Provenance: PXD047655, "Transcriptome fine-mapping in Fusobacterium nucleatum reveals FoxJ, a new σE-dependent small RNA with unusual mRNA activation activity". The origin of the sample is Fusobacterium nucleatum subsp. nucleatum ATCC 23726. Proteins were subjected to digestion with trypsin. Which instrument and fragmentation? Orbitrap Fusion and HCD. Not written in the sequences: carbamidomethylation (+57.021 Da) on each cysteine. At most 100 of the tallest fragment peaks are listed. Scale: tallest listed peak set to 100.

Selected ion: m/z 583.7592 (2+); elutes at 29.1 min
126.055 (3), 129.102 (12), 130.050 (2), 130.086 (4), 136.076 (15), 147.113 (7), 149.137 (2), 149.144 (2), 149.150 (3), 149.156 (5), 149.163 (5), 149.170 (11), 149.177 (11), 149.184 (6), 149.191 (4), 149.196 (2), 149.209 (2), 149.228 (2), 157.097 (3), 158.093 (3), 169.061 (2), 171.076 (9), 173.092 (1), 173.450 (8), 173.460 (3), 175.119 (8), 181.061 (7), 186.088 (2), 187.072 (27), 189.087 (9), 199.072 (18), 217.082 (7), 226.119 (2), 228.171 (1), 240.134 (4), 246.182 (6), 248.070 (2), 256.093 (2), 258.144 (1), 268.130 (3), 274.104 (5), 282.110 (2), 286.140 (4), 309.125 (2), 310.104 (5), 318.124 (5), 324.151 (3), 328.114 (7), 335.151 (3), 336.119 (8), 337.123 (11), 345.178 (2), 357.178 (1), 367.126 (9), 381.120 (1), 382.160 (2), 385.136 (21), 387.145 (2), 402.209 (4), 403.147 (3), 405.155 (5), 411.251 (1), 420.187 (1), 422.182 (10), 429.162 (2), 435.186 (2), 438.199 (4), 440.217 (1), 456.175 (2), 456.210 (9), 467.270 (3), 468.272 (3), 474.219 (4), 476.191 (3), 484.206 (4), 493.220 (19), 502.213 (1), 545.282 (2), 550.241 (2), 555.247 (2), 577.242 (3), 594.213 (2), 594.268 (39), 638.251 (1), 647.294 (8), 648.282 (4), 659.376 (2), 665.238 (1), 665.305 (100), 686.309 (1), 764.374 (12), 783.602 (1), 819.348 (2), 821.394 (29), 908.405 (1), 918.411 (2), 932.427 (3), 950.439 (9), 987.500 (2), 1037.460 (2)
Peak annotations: 175.119 y(1) +R; 335.151 y(2) +C; 422.182 y(3) +S; 493.220 y(4) +A; 594.268 y(5) +T; 665.305 y(6) +A; 764.374 y(7) +V; 821.394 y(8) +G; 950.439 y(9) +E; 217.082 b(2) +ES; 403.147 b(4) +EG; 502.213 b(5) +V; 158.093 y(1)-NH3; 405.155 y(3)-NH3; 476.191 y(4)-NH3; 577.242 y(5)-NH3; 647.294 y(6)-H2O; 648.282 y(6)-NH3; 324.151 y(6)-H2O 2+; 932.427 y(9)-H2O; 199.072 b(2)-H2O; 328.114 b(3)-H2O; 385.136 b(4)-H2O; 484.206 b(5)-H2O; 555.247 b(6)-H2O; 189.087 a(2); 474.219 a(5); 129.102 int. GV-CO; 157.097 int. GV; 169.061 int. EG-H2O; 173.092 int. AT; 187.072 int. EG; 248.070 int. SC; 256.093 int. SEG-H2O; 268.130 int. EGV-H2O; 274.104 int. SEG; 286.140 int. EGV; 357.178 int. EGVA
Candidate: ESEGVATASCR
Estimated confidence: high
PTMs: only the fixed ones
Elemental formula: C44H75N15O20S
Monoisotopic mass: 1165.5034 Da
Share of listed intensity explained: 64%
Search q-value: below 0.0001
Source protein: Single-stranded-DNA-specific exonuclease RecJ (recJ, D5RBX5)
Organism: Fusobacterium nucleatum
Observed mass: 1165.504 Da